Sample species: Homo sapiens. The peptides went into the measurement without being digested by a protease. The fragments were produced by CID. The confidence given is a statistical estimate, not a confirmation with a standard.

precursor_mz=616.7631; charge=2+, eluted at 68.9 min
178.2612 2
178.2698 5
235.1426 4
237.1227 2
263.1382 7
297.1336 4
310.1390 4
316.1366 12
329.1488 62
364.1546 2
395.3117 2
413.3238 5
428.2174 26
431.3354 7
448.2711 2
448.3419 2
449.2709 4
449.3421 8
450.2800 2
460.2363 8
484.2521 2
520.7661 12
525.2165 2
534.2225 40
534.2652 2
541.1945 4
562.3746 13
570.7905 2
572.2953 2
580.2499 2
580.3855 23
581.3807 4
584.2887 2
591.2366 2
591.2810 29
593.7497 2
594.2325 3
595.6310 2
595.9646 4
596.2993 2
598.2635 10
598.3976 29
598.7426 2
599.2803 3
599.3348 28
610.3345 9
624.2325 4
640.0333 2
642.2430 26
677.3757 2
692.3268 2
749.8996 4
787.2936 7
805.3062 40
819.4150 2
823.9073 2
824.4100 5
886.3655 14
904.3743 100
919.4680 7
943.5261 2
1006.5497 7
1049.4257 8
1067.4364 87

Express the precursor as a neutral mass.
It is 1231.512 Da, since (m/z − 1.00728) × 2 gives that value.

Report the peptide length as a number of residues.
It contains 9 residues.

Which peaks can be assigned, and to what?
y2 +YF 329.15
y3 +V 428.22
y4 +Y 591.28
y5 +T 692.33
b4 541.19
b5 +T 642.24
b6 +Y 805.31
b7 +V 904.37
b8 +Y 1067.44
b5-H2O 624.23
b6-H2O 787.29
b7-H2O 886.37
b8-H2O 1049.43
a2 237.12
internal YV-CO 235.14
internal YV 263.14

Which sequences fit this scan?
TYM[Oxidation]ETYVYF (0.99)

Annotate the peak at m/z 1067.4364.
m/z 1067.4364: b8, the first 8 residues (TYMETYVY), charge 1+.

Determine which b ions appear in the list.
b4, b5, b6, b7 and b8.

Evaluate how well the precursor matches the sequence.
Using the theoretical m/z of 616.7626, one obtains an error of +0.7 ppm.